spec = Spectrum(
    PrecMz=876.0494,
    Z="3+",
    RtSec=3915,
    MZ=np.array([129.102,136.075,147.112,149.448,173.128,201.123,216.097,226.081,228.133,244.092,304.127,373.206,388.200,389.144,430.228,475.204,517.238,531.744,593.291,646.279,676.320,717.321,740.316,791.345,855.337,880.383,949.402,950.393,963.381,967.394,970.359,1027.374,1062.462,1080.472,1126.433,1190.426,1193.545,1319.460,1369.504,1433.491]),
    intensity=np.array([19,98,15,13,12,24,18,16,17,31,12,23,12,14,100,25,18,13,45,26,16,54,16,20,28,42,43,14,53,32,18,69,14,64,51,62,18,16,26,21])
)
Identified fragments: 147.112 -> y1; 373.206 -> y3; 430.228 -> y4; 593.291 -> y5; 388.200 -> b3; 517.238 -> b4; 646.279 -> b5; 717.321 -> b6; 880.383 -> b7; 129.102 -> y1-H2O; 949.402 -> b8-H2O; 950.393 -> b8-NH3; 475.204 -> b8-H2O++; 531.744 -> b9-H2O++; 173.128 -> internal-SL-CO; 201.123 -> internal-SL; 216.097 -> internal-NE-CO; 226.081 -> internal-NE-H2O; 228.133 -> internal-LN; 244.092 -> internal-NE; 389.144 -> internal-C(cam)VE; 136.075 -> imm Y
Candidate: KC(cam)VEEAYSLLNEYGDDM(ox)YGPEK [90%]
Mods: carbamidomethylation on C2 and oxidation on M17; Formula: C113H168N26O42S2; Theoretical neutral mass: 2625.1251 Da; Precursor error: +0.5 ppm; Intensity explained: 55%; Protein: THUMP domain-containing protein 1 (THUMPD1, Q9NXG2); Taxon: Homo sapiens; Order not shown by the fragments: K1-V3, S8-M17, P20-E21

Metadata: This sample is of Homo sapiens origin. Recorded for this sample: clinical group: histologically normal; time: adult; material: ovary; extract: basic reversed-phase peptide fractionation; method: basic reversed-phase fractionation, LTQ Orbitrap Elite; fraction: 05. The peptides come from proteins digested with trypsin. Fragmented using HCD.